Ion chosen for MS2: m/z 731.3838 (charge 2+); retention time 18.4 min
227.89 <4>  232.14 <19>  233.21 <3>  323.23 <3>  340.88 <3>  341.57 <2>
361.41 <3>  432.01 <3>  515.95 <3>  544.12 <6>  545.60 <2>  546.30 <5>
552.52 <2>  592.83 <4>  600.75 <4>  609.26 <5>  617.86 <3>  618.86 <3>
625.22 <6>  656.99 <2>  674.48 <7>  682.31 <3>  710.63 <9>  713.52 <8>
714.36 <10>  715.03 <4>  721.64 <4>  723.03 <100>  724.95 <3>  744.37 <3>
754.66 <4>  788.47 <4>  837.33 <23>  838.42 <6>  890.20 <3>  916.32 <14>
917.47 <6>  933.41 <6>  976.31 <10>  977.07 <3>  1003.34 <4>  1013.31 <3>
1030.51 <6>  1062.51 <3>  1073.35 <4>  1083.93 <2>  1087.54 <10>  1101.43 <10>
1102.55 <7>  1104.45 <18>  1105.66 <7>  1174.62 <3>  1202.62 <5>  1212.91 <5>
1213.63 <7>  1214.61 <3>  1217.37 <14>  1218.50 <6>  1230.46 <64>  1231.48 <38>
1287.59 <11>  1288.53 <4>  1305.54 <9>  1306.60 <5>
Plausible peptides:
- NIIQRYQNAEGR, 99%
Mods: none
Elemental formula: C61H100N22O20
Calculated mass: 1460.7484 Da
Precursor mass error: +3.2 ppm
Intensity explained: 48%
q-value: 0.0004
Source protein: Glutamine--fructose-6-phosphate aminotransferase [isomerizing] (glmS, A0A2T5INW7)
Residues: 267-278
Measured neutral mass: 1460.753 Da
Identified fragments:
- 1230.46: b10
- 1231.48: b10 M+1
- 837.33: y7
- 232.14: y2
- 1104.45: y9-NH3
- 916.32: b7
- 1287.59: b11
- 1101.43: b9
- 976.31: y8-NH3
- 1102.55: b9 M+1
- 1213.63: b10-NH3
- 1030.51: b8
- 917.47: b7 M+1
- 625.22: b5
- 838.42: y7 M+1
- 546.30: y5
- 788.47: b6
- 1288.53: b11 M+1
- 617.86: y10^2+
- 1214.61: b10-NH3 M+1
- 323.23: b3-H2O
- 432.01: y4

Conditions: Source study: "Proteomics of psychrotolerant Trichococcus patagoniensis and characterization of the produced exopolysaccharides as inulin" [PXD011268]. The sample material stems from Trichococcus patagoniensis. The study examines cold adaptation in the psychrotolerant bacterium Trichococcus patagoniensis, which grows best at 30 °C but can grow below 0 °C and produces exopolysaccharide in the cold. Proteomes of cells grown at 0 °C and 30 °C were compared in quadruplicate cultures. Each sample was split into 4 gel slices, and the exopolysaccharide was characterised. Sample details: strain: DSM 18806T; material: cells; treatment: growth at 0 °C; extract: French press lysate, in-gel tryptic digest; fraction: gel slice b. The enzyme used for digestion was trypsin. Acquired on LTQ Orbitrap with CID. Fragment m/z values are accurate only to about 0.5.